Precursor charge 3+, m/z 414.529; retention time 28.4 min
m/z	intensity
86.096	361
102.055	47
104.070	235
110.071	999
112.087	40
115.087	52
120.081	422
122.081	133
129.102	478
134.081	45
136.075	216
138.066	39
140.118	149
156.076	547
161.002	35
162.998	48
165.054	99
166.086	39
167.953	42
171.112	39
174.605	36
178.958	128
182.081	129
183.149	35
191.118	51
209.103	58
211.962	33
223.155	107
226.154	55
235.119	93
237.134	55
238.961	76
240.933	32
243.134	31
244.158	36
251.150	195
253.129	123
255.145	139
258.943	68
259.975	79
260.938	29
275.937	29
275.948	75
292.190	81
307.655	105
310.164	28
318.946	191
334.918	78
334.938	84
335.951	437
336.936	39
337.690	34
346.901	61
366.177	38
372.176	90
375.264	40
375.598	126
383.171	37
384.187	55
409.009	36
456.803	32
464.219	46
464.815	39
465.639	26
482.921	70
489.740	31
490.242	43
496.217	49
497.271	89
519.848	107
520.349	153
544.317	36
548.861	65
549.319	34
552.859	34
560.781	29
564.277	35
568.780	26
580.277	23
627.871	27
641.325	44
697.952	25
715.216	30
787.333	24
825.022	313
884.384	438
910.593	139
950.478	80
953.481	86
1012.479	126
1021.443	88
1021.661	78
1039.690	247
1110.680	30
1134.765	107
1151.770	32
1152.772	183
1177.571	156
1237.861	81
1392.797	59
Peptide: HLPEHEVM[Oxidation]PH
Assignment confidence: 0.99
Modified residues: oxidation on M8; Theoretical neutral mass: 1240.5659 Da; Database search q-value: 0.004; From protein: CDK5 and ABL1 enzyme substrate 1 (CABLES1, Q8TDN4); Position in protein: 616-625; Protein's organism: Homo sapiens; Neutral mass: 1240.565 Da
Interpreted peaks:
imm L/I 86.096
imm E 102.055
imm H 110.071
y1-18 138.066
y1 156.076
b3^2 174.605
a2 223.155
y2-18 235.119
b2 251.150
y2 253.129
b5^2 307.655
internal HEV 366.177
b6^2 372.176
y6^2 383.171
y8-64^2 464.219
y8^2 496.217
y5-64 564.277

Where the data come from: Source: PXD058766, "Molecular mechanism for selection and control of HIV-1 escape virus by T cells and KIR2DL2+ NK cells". Species listed for the study: Homo sapiens and Human immunodeficiency virus 1. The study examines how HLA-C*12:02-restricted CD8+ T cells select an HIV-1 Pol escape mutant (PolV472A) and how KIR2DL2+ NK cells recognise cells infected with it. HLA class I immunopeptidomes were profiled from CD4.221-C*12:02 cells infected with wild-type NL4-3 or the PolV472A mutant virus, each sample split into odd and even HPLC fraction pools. Recorded for this sample: strain: CD4.221-C*12:02; material: B lymphoblastoid cells; treatment: HIV-1 NL4-3 infection; genotype: virus wild type; time: 3 days post infection; extract: HLA class I peptides (W6/32 immunoprecipitation); fraction: odd fraction pool. These are peptides measured without any protease digest. Spectrometer: Q Exactive HF.